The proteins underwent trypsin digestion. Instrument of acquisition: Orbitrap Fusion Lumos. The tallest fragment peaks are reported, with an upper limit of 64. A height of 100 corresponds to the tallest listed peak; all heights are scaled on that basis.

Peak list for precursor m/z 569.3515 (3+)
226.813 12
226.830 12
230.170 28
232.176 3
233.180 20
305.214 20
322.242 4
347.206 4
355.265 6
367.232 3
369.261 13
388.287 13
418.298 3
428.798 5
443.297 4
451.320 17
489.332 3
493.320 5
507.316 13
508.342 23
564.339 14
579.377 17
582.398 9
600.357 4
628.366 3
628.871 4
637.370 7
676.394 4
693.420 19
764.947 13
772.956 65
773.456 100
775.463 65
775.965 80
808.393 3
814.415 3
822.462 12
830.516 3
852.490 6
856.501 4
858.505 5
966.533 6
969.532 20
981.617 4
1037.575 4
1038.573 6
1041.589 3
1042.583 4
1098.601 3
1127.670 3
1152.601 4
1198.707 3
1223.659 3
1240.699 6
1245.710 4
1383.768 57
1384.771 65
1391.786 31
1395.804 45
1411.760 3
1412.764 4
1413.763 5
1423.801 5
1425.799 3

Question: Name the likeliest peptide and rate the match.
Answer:
#1 [TMTpro]-K[TMTpro]FENAGK[TMTpro] (very strong)

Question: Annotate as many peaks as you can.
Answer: 305.214 tag ion, 369.261 b1²⁺, 451.320 y1, 507.316 b3²⁺, 508.342 y2, 564.339 b4²⁺, 579.377 y3, 628.366 b6²⁺, 628.871 b6²⁺+i, 676.394 y4-NH3, 693.420 y4, 822.462 y5, 969.532 y6, 1127.670 b4, 1198.707 b5

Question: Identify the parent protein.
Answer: Transglycosylase SLT domain-containing protein (Bd1830, Q6MM18), residues 160 to 166.

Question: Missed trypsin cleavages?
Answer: 1 missed: after K1.

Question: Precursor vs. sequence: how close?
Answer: Calculated m/z: 569.3521; error: -1.0 ppm.